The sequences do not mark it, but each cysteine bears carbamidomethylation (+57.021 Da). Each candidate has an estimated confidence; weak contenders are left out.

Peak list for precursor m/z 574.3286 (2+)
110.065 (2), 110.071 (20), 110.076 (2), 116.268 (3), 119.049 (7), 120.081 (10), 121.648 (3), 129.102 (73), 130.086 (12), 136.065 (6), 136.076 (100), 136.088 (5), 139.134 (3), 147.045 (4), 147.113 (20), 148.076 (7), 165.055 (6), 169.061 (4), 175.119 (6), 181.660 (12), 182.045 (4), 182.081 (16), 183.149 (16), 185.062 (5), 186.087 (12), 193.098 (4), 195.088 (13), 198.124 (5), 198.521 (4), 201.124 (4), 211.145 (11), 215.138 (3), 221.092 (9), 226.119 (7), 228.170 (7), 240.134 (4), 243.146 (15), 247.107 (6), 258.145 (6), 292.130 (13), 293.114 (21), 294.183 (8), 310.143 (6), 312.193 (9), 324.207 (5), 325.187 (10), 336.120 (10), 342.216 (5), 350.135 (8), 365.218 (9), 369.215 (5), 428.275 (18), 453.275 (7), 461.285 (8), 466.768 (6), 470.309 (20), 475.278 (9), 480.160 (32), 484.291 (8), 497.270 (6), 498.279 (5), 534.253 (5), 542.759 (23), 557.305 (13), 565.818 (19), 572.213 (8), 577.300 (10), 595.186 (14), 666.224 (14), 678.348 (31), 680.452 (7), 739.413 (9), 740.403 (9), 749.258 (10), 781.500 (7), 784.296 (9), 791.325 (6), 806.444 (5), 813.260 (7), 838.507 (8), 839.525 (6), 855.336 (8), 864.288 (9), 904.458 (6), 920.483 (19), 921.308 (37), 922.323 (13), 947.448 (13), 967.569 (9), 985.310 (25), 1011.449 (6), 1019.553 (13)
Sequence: KVNKPLTGQY
How sure: 0.99
Mods: none
Chemical formula: C52H86N14O15
Calculated monoisotopic mass: 1146.6397 Da
Mass error: +2.6 ppm
Intensity explained: 36%
Bonds covered: 8 of 9
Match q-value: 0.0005
Protein match: Large ribosomal subunit protein uL3 (rplC, P9WH87)
Location: 61-70
Measured neutral mass: 1146.643 Da
Stretches of unproven order: P5-L6
Explained peaks: 136.076 = imm. Y, 678.348 = y(6), 293.114 = y(2)-NH3, 470.309 = b(4), 565.818 = precursor-NH3++, 920.483 = y(8), 182.081 = y(1), 292.130 = y(2)-H2O, 1019.553 = y(9), 211.145 = b(2)-NH3, 325.187 = b(3)-NH3, 312.193 = int(PLT), 475.278 = b(9)-NH3++, 294.183 = int(PLT-H2O), 350.135 = y(3)-NH3, 838.507 = b(8), 453.275 = b(4)-NH3, 228.170 = b(2), 680.452 = b(6), 781.500 = b(7), 310.143 = y(2), 497.270 = int(PLTGQ), 806.444 = y(7), 342.216 = b(3), 324.207 = b(3)-H2O, 369.215 = int(PLTG)

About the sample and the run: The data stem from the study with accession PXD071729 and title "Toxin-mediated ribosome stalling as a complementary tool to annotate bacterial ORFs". The biological material was derived from Mycobacterium tuberculosis H37Rv. Proteolytic enzyme: trypsin. Tandem mass spectra were obtained on Orbitrap Eclipse.